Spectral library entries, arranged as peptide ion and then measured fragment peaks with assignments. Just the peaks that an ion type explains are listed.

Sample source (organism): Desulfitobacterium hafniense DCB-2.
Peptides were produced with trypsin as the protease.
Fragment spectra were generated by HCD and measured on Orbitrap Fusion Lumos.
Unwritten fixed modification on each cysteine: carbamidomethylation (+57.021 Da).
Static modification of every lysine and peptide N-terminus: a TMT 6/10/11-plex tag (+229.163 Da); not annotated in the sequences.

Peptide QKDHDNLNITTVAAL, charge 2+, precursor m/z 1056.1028
<pre>
  pk 230.171 21 tag ion
  pk 358.230 9 b1
  pk 655.370 29 b7++
  pk 655.871 39 b7++ isotope
  pk 703.883 24 b8-NH3++
  pk 712.391 100 b8++
  pk 768.933 18 b9++
  pk 810.452 20 b10-H2O++
  pk 830.516 41 b3
  pk 1082.604 16 b5
  pk 1196.646 11 b6
  pk 1197.649 12 b6 isotope
  pk 1423.775 9 b8
  pk 1424.775 10 b8 isotope
</pre>
ID confidence: almost certain, 99%

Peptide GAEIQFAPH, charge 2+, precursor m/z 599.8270
<pre>
  pk 101.071 5 Q immonium
  pk 110.072 21 H immonium
  pk 120.081 30 F immonium
  pk 156.078 76 y1
  pk 230.171 15 tag ion
  pk 235.120 63 y2-H2O
  pk 242.151 2 internal-IQ
  pk 253.131 50 y2
  pk 287.193 5 b1
  pk 324.168 3 y3
  pk 330.236 6 a2
  pk 358.231 11 b2
  pk 459.279 14 a3
  pk 487.274 81 b3
  pk 700.423 19 a5
  pk 728.418 100 b5
  pk 847.492 20 a6
  pk 875.487 39 b6
  pk 918.529 5 a7
  pk 946.524 16 b7
</pre>
ID confidence: almost certain, 99%

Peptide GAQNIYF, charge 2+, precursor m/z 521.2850
<pre>
  pk 101.071 1 Q immonium
  pk 120.081 8 F immonium
  pk 136.076 60 Y immonium
  pk 166.087 8 y1
  pk 230.171 26 tag ion
  pk 287.193 4 b1
  pk 329.151 6 y2
  pk 330.236 5 a2
  pk 358.231 19 b2
  pk 458.295 6 a3
  pk 486.290 39 b3
  pk 572.338 20 a4
  pk 583.306 2 b4-NH3
  pk 600.333 100 b4
  pk 685.422 19 a5
  pk 713.417 14 b5
</pre>
ID confidence: almost certain, 99%

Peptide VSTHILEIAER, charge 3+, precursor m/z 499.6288
<pre>
  pk 110.072 82 H immonium
  pk 158.093 7 y1-NH3
  pk 175.120 32 y1
  pk 199.182 7 internal-IL-CO
  pk 201.088 7 internal-AE
  pk 215.140 9 internal-LE-CO
  pk 227.177 5 internal-IL
  pk 230.171 10 tag ion
  pk 243.135 17 internal-LE
  pk 287.137 8 y2-NH3
  pk 301.245 6 a1
  pk 314.173 4 internal-EIA
  pk 318.689 9 b4-H2O++
  pk 327.694 43 b4++
  pk 329.241 13 b1
  pk 356.220 9 internal-ILE
  pk 358.174 13 y3-NH3
  pk 375.201 12 y3
  pk 384.237 8 b5++
  pk 416.273 27 b2
  pk 471.259 4 y4-NH3
  pk 488.285 33 y4
  pk 489.326 20 a3
  pk 517.321 100 b3
  pk 599.318 7 y5-H2O
  pk 617.328 46 y5
  pk 626.386 22 a4
  pk 636.370 7 b4-H2O
  pk 654.381 50 b4
  pk 730.412 94 y6
  pk 843.497 28 y7
</pre>
ID confidence: almost certain, 99%

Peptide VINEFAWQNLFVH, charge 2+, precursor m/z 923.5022
<pre>
  pk 110.072 36 H immonium
  pk 120.081 21 F immonium
  pk 156.077 100 y1
  pk 159.092 46 W immonium
  pk 200.140 5 internal-IN-CO
  pk 228.136 5 internal-IN
  pk 230.171 28 tag ion
  pk 237.135 6 y2-H2O
  pk 243.110 9 internal-QN
  pk 255.146 19 y2
  pk 258.125 7 internal-AW
  pk 301.245 13 a1
  pk 315.147 8 internal-WQ
  pk 329.240 23 b1
  pk 442.325 8 b2
  pk 556.369 15 b3
  pk 657.417 12 a4
  pk 685.412 44 b4
  pk 804.488 6 a5
  pk 832.481 47 b5
  pk 903.518 86 b6
  pk 1061.605 11 a7
  pk 1062.609 14 a7 isotope
  pk 1089.600 23 b7
  pk 1090.601 24 b7 isotope
  pk 1217.660 8 b8
  pk 1331.705 6 b9
</pre>
ID confidence: almost certain, 99%